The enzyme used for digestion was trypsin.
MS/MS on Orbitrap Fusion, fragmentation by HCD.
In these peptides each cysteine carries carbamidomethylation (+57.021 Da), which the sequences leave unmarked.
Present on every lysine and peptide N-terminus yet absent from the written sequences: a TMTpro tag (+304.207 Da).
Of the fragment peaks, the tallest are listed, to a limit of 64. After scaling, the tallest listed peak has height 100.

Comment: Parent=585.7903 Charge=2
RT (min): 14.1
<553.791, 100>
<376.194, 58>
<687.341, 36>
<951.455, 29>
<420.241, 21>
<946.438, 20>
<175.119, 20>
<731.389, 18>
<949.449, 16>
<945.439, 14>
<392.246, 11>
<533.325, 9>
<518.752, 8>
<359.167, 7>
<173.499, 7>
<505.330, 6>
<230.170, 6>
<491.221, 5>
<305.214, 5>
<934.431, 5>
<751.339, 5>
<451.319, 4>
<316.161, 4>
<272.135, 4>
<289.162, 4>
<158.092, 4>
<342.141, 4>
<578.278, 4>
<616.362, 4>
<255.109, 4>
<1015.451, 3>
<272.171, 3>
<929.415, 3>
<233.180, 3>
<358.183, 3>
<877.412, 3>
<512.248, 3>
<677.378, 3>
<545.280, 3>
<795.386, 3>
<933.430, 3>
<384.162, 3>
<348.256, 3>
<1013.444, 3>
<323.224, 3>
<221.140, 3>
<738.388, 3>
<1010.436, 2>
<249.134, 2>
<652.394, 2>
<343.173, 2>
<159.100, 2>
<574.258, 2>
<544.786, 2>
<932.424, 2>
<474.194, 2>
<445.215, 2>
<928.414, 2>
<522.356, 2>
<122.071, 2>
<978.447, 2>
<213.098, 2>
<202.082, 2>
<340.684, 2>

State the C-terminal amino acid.
That is arginine (R).

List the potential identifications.
DLM[Oxidation]DSNR (0.99)

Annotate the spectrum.
158.092 -> y1-NH3, 175.119 -> y1, 272.135 -> y2-NH3, 289.162 -> y2, 305.214 -> tag ion, 358.183 -> y3-H2O, 359.167 -> y3-NH3, 376.194 -> y3, 392.246 -> a1, 420.241 -> b1, 474.194 -> y4-NH3, 491.221 -> y4, 505.330 -> a2, 533.325 -> b2, 553.791 -> precursor-CH4SO^2, 574.258 -> y5-CH4SO, 616.362 -> b3-CH4SO, 687.341 -> y6-CH4SO, 731.389 -> b4-CH4SO, 751.339 -> y6, 795.386 -> b4, 978.447 -> b6-H2O

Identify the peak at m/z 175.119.
It is y1 at m/z 175.119: the last residue (R), charge 1+.

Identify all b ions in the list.
b1, b2 and b4.

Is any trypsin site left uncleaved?
Zero.